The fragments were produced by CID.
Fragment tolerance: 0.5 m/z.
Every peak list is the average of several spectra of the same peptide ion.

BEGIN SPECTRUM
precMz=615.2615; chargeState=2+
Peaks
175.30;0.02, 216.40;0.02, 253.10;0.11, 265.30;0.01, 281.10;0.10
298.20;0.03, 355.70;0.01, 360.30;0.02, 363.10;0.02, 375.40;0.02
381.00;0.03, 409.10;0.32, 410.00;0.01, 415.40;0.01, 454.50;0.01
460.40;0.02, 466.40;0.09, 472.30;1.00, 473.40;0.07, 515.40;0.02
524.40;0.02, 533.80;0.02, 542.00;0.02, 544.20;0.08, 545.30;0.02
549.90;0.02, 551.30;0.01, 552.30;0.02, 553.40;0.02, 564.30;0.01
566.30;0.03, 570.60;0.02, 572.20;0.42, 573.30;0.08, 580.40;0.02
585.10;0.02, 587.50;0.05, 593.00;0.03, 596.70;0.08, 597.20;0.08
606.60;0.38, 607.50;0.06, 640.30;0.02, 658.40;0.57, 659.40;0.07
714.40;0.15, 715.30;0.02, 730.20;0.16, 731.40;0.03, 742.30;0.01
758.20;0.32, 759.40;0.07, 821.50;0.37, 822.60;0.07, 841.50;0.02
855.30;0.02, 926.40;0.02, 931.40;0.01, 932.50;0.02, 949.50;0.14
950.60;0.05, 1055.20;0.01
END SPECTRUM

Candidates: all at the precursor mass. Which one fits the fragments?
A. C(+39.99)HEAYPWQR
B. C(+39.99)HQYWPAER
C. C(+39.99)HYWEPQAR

Answer: B, C(+39.99)HQYWPAER.

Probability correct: 99%
Assignments: y1 (175.30); a2 (253.10); b2 (281.10); b3 (409.10); b3 M+1 (410.00); y7-H2O(2+) (466.40); y4 (472.30); y4 M+1 (473.40); a4 or y8(2+) (544.20); b4 (572.20); b4 M+1 (573.30); p-H2O(2+) (606.60); y5-H2O (640.30); y5 (658.40); y5 M+1 (659.40); b5 (758.20); y6 (821.50); y6 M+1 (822.60); b6 (855.30); b7 (926.40); y7 (949.50); y7 M+1 (950.60)